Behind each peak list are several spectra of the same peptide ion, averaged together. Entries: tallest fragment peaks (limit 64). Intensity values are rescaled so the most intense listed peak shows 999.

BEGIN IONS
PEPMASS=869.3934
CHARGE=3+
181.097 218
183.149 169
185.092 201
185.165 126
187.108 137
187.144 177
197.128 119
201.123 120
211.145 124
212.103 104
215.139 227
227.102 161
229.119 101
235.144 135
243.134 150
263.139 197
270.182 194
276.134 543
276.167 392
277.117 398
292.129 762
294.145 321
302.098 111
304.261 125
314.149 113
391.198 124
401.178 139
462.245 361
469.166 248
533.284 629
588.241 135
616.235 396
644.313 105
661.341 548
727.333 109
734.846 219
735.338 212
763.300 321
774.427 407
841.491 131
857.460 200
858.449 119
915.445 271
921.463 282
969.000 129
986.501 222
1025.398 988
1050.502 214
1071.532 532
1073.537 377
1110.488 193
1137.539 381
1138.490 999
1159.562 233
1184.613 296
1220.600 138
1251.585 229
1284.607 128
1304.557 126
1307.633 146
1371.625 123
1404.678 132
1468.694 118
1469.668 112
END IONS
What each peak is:
276.167: y2
462.245: y3
533.284: y4
661.341: y5
774.427: y6
921.463: y7
1050.502: y8
1137.539: y9
1284.607: y10
1371.625: y11
1468.694: y12
734.846: y12^2+
469.166: b4
616.235: b5
763.300: b6
1025.398: b8
1138.490: b9
735.338: b12^2+
644.313: y5-NH3
857.460: y7-CH4SO
986.501: y8-CH4SO
1073.537: y9-CH4SO
1220.600: y10-CH4SO
1307.633: y11-CH4SO
1404.678: y12-CH4SO
1304.557: b11-H2O
588.241: a5
1110.488: a9
183.149: int(LP-CO)
185.092: int(PS)
201.123: int(DL-CO)
211.145: int(LP)
229.119: int(DL)
Sequence: DSEHFFFDLPSFSEM[+15.9949]LQAWTR (confidence 0.99)
Explained intensity: 58%
Backbone bonds with an ion: 15 of 20
Residues the ladder does not order: D1-H4, F7-D8, T20-R21

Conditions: The sample material stems from Escherichia coli. Which fragmentation method? HCD.